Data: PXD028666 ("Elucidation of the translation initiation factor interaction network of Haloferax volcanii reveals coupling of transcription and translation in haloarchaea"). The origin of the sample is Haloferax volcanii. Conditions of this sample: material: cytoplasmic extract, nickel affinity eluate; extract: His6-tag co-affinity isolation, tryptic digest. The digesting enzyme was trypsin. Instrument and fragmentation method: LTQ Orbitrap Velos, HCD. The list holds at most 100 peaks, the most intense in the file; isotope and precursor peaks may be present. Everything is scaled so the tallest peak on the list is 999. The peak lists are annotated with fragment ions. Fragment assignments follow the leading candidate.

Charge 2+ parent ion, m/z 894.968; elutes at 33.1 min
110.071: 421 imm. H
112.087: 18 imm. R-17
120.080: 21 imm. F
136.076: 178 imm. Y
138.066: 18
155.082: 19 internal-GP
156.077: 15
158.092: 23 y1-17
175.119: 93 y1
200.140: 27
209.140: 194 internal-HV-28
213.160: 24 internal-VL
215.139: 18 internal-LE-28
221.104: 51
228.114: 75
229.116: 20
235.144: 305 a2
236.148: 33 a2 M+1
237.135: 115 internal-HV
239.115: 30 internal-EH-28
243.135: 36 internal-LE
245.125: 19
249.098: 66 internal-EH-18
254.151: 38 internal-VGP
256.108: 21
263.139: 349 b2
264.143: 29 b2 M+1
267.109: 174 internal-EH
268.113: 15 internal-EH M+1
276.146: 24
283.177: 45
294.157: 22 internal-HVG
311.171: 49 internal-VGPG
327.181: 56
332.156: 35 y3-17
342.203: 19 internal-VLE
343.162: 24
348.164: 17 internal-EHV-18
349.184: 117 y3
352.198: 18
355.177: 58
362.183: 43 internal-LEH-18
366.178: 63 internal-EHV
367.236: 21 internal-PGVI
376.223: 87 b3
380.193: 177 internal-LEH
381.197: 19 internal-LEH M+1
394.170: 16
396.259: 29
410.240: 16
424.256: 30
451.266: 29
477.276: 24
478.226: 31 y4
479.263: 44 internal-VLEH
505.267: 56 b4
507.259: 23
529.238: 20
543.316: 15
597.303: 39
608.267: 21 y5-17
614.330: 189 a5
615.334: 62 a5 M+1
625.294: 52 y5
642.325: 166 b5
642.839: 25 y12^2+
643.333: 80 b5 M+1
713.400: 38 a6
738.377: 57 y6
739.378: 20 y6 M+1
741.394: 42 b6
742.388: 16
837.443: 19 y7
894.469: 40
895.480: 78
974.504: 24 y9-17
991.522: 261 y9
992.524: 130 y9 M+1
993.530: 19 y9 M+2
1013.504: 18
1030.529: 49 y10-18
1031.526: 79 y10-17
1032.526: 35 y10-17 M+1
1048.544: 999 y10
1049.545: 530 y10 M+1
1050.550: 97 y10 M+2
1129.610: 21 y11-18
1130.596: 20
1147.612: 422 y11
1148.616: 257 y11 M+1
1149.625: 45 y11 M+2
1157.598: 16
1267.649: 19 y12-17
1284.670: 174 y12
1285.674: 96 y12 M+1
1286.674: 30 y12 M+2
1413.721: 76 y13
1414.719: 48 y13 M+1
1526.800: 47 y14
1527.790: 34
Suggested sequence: YVLEHVGPGVIFESSR
Reliability: confident, 99%
Alternative assignments: none in contention
Chemical formula: C82H125N21O24 | Intensity explained: 89% | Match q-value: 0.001 | Order not shown by the fragments: Y1-V2, P8-G9